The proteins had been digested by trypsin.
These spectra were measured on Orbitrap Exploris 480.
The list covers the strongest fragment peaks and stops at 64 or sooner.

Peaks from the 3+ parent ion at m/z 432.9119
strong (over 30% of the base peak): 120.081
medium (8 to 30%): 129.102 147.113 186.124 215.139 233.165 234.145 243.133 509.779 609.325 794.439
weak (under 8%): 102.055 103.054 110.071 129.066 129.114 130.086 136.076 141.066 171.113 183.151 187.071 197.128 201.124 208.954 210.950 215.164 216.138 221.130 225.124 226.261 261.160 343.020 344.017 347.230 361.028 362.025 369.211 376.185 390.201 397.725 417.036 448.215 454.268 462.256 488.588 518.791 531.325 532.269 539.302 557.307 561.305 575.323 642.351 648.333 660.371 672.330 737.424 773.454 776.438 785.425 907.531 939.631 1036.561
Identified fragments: {"y1": 147.11, "y2": 234.15, "y3": 347.23, "y4": 462.26, "y5": 609.33, "y6": 737.42, "y6^2": 369.21, "y7": 794.44, "y7^2": 397.73, "y8": 907.53, "y8^2": 454.27, "y9": 1036.56, "y9^2": 518.79, "y10^2": 575.32, "b2": 261.16, "b3": 390.20, "y1-18": 129.10, "y1-17": 130.09, "y2-18": 216.14, "y7-18": 776.44, "y9-18^2": 509.78, "a2": 233.17, "int(IG)": 171.11, "int(GK)": 186.12, "int(LS)": 201.12, "int(LE-28)": 215.14, "int(LE-18)": 225.12, "int(LE)": 243.13, "int(FDL)": 376.19, "imm(E)": 102.06, "imm(F)": 120.08}
Interpretation: FLEIGKFDLSK
Reliability: 99%
Mods: none; Chemical formula: C62H97N13O17; Share of listed intensity explained: 82%; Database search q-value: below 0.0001; Neutral mass: 1295.714 Da